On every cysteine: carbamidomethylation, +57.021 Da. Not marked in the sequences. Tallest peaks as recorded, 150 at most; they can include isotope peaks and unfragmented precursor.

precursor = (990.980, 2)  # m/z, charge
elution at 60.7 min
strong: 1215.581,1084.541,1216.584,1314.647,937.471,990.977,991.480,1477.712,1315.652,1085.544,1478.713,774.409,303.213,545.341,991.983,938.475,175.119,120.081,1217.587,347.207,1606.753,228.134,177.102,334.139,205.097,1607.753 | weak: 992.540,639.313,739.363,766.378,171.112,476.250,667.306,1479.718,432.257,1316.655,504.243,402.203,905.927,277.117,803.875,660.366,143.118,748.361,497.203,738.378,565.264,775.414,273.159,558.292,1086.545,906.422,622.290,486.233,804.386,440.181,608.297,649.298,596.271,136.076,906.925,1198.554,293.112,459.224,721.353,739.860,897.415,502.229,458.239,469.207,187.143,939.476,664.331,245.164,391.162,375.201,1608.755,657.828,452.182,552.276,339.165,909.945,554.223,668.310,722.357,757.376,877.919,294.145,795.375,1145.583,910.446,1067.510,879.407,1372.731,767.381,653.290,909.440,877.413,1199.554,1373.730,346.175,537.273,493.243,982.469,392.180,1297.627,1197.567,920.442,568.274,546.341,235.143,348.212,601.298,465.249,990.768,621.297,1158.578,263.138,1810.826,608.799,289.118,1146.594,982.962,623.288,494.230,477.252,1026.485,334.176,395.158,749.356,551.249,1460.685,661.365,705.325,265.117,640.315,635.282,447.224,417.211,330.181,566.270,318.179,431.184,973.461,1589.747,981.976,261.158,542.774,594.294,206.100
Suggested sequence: GLGFEYVMFYNDIEKR - confident
Mods: none
Chemical formula: C92H133N21O26S
Bonds covered: 14 of 15
Species: Homo sapiens
Precursor neutral mass: 1979.945 Da
Residues the ladder does not order: G1-L2
Ion assignments: 120.08 (immonium F), 136.08 (immonium Y), 143.12 (a2), 171.11 (b2), 175.12 (y1), 177.10 (internal-GF-CO), 205.10 (internal-GF), 206.10 (internal-GF+i), 228.13 (b3), 235.14 (internal-YV-CO), 263.14 (internal-YV), 265.12 (internal-EY-CO), 277.12 (internal-FE), 293.11 (internal-EY), 303.21 (y2), 318.18 (internal-LGF), 334.14 (internal-GFE), 347.21 (a4), 348.21 (a4+i), 375.20 (b4), 392.18 (internal-EYV), 432.26 (y3), 440.18 (internal-FEY), 447.22 (internal-LGFE), 476.25 (a5), 477.25 (a5+i), 486.23 (b5-H2O), 497.20 (internal-GFEY), 504.24 (b5), 542.77 (y8²⁺), 545.34 (y4), 546.34 (y4+i), 608.30 (y9²⁺), 608.80 (y9²⁺+i), 639.31 (a6), 640.32 (a6+i), 649.30 (b6-H2O), 657.83 (y10²⁺), 660.37 (y5), 661.37 (y5+i), 667.31 (b6), 668.31 (b6+i), 738.38 (a7), 739.36 (y11²⁺), 739.86 (y11²⁺+i), 748.36 (b7-H2O), 757.38 (y6-NH3), 766.38 (b7), 767.38 (b7+i), 774.41 (y6), 775.41 (y6+i), 795.38 (y12-NH3²⁺), 803.88 (y12²⁺), 877.41 (y13²⁺), 877.92 (y13²⁺+i), 879.41 (b8-H2O), 897.42 (b8), 905.93 (y14²⁺), 906.42 (y14²⁺+i), 906.93 (y14²⁺+2i), 920.44 (y7-NH3), 937.47 (y7), 938.48 (y7+i), 939.48 (y7+2i), 981.98 (parent-H2O²⁺), 982.47 (parent-NH3²⁺), 982.96 (parent-NH3²⁺+i), 990.98 (parent²⁺), 991.48 (parent²⁺+i), 991.98 (parent²⁺+2i), 1067.51 (y8-NH3), 1084.54 (y8), 1085.54 (y8+i), 1086.55 (y8+2i), 1197.57 (y9-H2O), 1198.55 (y9-NH3), 1199.55 (y9-NH3+i), 1215.58 (y9), 1216.58 (y9+i), 1217.59 (y9+2i), 1297.63 (y10-NH3), 1314.65 (y10), 1315.65 (y10+i), 1316.66 (y10+2i), 1460.69 (y11-NH3), 1477.71 (y11), 1478.71 (y11+i), 1479.72 (y11+2i), 1606.75 (y12), 1607.75 (y12+i), 1608.76 (y12+2i), 1810.83 (y14)

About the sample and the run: Sample source (organism): Homo sapiens. Peptide fragmentation: HCD.